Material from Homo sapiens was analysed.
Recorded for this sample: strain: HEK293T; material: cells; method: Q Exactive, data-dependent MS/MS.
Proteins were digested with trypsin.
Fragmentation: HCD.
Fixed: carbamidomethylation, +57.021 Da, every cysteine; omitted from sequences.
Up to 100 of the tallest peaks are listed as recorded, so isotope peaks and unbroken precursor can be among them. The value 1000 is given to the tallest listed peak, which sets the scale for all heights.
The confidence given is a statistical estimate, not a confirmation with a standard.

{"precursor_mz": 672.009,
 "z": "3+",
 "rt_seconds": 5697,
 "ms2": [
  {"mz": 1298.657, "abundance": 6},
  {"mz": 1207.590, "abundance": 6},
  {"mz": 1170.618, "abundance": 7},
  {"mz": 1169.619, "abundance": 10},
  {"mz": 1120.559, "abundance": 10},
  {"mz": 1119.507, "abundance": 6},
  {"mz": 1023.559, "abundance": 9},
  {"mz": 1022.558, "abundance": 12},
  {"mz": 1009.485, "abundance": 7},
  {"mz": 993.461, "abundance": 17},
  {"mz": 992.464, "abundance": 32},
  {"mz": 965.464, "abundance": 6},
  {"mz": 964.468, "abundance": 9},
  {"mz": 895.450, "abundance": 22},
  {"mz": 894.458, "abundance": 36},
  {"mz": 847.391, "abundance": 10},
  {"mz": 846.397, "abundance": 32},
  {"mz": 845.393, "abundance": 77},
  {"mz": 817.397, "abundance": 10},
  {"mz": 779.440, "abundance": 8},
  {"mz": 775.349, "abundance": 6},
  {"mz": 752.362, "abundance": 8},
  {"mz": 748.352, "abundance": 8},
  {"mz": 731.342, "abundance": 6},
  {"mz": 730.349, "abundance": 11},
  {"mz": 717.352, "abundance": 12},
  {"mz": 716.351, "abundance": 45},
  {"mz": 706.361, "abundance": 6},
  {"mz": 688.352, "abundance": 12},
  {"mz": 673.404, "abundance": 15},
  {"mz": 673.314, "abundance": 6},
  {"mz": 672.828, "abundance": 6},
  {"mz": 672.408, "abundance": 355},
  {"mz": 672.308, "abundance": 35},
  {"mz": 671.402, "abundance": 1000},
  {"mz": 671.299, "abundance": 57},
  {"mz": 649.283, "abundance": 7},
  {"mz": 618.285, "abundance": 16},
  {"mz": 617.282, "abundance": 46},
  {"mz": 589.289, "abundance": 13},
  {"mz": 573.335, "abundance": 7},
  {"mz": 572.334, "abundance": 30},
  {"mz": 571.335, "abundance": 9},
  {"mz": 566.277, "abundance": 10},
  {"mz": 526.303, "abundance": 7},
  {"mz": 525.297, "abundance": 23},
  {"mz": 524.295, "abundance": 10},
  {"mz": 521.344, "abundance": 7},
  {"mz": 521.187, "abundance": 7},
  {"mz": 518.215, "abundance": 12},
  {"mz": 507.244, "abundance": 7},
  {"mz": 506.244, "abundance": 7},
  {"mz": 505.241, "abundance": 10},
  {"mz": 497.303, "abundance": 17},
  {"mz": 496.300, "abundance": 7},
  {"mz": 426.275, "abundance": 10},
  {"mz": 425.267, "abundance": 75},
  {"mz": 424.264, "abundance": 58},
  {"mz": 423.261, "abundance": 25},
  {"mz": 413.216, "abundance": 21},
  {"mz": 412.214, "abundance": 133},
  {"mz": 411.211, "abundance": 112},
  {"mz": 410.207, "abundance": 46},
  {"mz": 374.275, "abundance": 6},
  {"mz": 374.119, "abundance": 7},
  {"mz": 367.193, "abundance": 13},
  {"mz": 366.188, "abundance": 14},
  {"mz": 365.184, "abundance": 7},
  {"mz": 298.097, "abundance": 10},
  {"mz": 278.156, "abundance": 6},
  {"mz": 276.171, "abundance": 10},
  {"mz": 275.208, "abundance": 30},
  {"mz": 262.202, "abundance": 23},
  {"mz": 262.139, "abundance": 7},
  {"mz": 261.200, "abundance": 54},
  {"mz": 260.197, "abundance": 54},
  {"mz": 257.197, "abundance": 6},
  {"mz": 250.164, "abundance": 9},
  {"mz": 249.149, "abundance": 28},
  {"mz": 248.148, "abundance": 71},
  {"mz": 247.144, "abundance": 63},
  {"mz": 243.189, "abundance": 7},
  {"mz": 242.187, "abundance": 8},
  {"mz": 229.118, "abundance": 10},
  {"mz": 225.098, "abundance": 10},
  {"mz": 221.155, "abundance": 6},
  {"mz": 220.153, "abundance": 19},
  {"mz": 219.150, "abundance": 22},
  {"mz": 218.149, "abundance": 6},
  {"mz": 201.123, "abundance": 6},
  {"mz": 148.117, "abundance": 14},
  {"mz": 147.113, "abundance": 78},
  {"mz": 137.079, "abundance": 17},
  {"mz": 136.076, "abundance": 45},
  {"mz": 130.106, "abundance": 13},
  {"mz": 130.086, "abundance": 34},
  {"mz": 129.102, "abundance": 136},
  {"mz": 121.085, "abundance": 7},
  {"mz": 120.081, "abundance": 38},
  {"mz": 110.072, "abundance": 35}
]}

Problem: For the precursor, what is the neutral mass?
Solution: From (m/z − 1.00728) × 3 we get 2013.005 Da.

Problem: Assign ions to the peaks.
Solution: 120.081 (F immonium), 121.085 (F immonium 13C), 129.102 (y1-H2O), 130.086 (y1-NH3), 130.106 (y1-H2O 13C), 147.113 (y1), 148.117 (y1 13C), 257.197 (y2-H2O), 275.208 (y2), 374.119 (internal DEE), 374.275 (y3), 518.215 (b5), 521.187 (internal DEEF), 521.344 (y4), 589.289 (a6), 617.282 (b6), 618.285 (b6 13C), 688.352 (a7), 716.351 (b7), 717.352 (b7 13C), 817.397 (a8), 845.393 (b8), 846.397 (b8 13C), 894.458 (y7), 964.468 (a9), 965.464 (a9 13C), 992.464 (b9), 993.461 (b9 13C), 1022.558 (y8), 1023.559 (y8 13C), 1120.559 (b10), 1169.619 (y9), 1170.618 (y9 13C), 1298.657 (y10)

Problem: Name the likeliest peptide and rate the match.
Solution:
  SRGCGVVEFKDEEFVKK, confident, 99%

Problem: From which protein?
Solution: Myelin expression factor 2 (MYEF2, Q9P2K5), residues 140 to 156.